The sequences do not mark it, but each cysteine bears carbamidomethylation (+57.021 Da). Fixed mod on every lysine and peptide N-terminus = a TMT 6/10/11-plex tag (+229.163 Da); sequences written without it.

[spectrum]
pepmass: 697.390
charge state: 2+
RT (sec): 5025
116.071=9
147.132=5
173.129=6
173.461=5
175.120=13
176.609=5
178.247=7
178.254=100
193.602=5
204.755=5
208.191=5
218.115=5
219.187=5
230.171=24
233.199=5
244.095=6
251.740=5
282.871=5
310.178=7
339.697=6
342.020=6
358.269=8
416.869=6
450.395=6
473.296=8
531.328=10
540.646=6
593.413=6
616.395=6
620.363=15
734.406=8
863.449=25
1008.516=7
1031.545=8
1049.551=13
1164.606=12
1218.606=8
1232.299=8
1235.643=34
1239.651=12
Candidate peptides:
1. GVSFNEVSIGR (99%)
Modifications: only the fixed ones
Theoretical neutral mass: 1392.7564 Da
Bond coverage: 7 of 10
Protein's organism: Desulfitobacterium hafniense
Peak assignments:
- 175.12: y1
- 230.17: cleaved tag
- 358.27: a2
- 473.30: b3
- 531.33: y5
- 620.36: b4
- 734.41: b5
- 863.45: b6
- 1008.52: y9
- 1031.55: b8-H2O
- 1049.55: b8

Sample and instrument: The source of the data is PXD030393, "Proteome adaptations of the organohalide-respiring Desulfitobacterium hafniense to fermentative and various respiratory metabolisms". The sample analysed here came from Desulfitobacterium hafniense DCB-2. Experimental condition: strain: DCB-2; material: cells; extract: OFF-Gel peptide fraction; fraction: 08. Digestion protease: trypsin. Peptides were fragmented with HCD and the spectra were recorded on Orbitrap Fusion Lumos.